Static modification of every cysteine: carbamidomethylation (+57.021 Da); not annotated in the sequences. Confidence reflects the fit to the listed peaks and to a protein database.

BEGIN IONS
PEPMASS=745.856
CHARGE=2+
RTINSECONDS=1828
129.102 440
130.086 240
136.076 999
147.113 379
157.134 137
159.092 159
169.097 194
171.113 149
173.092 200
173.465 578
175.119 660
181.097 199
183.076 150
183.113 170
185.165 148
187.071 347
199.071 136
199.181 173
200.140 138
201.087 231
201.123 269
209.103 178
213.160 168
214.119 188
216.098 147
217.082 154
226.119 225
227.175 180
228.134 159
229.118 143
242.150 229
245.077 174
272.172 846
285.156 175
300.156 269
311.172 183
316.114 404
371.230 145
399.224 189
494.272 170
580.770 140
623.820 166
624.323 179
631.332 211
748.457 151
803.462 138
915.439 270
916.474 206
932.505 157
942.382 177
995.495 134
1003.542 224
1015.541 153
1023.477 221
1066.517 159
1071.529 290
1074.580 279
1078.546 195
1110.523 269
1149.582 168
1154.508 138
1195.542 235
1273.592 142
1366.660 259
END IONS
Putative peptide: EDPAGNYIHYGVR (99%)
Modified residues: none | Matched intensity: 20% | Bond coverage: 6 of 12 | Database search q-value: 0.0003 | Precursor neutral mass: 1489.697 Da | Order not shown by the fragments: E1-D2, G5-I8, Y10-V12
Fragment ions:
175.119 y1 +R
494.272 y4 +YGV
631.332 y5 +H
1078.546 y9
1149.582 y10 +A
623.820 y11^2 +P
245.077 b2 +ED
217.082 a2
136.076 immonium Y
624.323 y11^2 isotope

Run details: Sample details: organism: mouse gut microbiome with Escherichia coli spike-in; material: feces peptides spiked with E. coli peptides; treatment: 13C-labeled E. coli peptide spike-in; dose: 2 atom% 13C. For digestion, trypsin was used. Fragment spectra were generated by HCD and measured on Orbitrap Fusion.